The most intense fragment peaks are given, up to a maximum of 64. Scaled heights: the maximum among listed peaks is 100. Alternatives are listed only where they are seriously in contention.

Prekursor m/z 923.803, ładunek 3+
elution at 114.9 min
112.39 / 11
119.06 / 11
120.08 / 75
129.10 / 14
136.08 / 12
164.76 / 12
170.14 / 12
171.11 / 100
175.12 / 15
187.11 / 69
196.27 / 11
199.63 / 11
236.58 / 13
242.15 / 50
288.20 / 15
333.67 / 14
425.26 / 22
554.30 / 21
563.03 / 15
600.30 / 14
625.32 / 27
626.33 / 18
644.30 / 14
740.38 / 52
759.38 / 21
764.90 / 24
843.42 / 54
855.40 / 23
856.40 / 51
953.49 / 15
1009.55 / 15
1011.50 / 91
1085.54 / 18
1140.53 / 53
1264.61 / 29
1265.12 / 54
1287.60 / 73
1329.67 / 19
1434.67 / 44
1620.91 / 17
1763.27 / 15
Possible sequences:
1. IGAPGVEEIKNNLFFEGVDWEHIR	99%
Elemental formula: C127H189N33O37 | Calculated monoisotopic mass: 2768.3922 Da | Backbone bonds with an ion: 12 of 23 | Protein's organism: Mus musculus | Observed mass: 2768.387 Da
Ion assignments: y1+ = 175.12 | y2+ = 288.20 | y3+ = 425.26 | y4+ = 554.30 | y5+ = 740.38 | y6+ = 855.40 | y8+ = 1011.50 | y9+ = 1140.53 | y10+ = 1287.60 | y10++ = 644.30 | y11+ = 1434.67 | y21++ = 1264.61 | y21+++ = 843.42 | b2+ = 171.11 | b3+ = 242.15 | int(PGVEEI) = 625.32 | Imm-F = 120.08 | y21++ isotope = 1265.12

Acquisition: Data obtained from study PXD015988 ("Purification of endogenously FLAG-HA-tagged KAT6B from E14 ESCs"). Sample: Mus musculus. Sample conditions: strain: E14 embryonic stem cells; material: nuclear extract; genotype: endogenous N-terminal FLAG-HA-tagged Kat6b; treatment: FLAG affinity purification, bait KAT6B; extract: anti-FLAG pull-down eluate, in-gel trypsin digest. Enzymatic digestion was performed using trypsin. These are HCD spectra acquired on Orbitrap Fusion Lumos.